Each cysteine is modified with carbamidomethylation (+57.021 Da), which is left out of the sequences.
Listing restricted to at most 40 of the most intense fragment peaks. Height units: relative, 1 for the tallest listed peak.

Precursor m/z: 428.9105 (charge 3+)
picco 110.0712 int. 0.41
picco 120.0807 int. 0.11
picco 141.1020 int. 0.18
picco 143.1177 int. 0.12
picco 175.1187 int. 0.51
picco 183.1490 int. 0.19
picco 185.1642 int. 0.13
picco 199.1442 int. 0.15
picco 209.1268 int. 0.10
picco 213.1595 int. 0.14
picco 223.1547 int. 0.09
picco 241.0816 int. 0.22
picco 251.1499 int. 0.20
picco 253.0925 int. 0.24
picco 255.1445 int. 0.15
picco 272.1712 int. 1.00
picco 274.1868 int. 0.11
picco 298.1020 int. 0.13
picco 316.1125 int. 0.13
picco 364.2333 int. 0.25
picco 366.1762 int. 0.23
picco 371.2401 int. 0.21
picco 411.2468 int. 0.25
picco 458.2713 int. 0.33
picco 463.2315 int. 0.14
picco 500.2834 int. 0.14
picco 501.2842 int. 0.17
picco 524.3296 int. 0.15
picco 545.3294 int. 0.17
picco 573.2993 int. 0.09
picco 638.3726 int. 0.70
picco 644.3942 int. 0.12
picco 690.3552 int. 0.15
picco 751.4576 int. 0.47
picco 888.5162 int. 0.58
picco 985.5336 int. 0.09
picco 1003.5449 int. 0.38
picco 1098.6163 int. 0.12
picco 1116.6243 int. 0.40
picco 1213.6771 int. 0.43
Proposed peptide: APLDHINLHVR - almost certain
PTMs: none
Calculated monoisotopic mass: 1283.7099 Da
Bond coverage: 10 of 10
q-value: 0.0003
Neutral mass: 1283.710 Da
Peak labels:
110.0712 → imm(H)
141.1020 → a(2)
175.1187 → y(1)
223.1547 → internal HI-CO
251.1499 → internal HI
253.0925 → internal DH
274.1868 → y(2)
366.1762 → internal LDH
411.2468 → y(3)
463.2315 → internal PLDH
524.3296 → y(4)
638.3726 → y(5)
690.3552 → internal PLDHIN
751.4576 → y(6)
888.5162 → y(7)
985.5336 → y(8)-H2O
1003.5449 → y(8)
1098.6163 → y(9)-H2O
1116.6243 → y(9)
1213.6771 → y(10)

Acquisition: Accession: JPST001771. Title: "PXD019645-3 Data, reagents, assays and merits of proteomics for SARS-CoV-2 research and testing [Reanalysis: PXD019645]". Experimental condition: material: cells. Digestion of the proteins employed trypsin. Acquired on Orbitrap Fusion Lumos.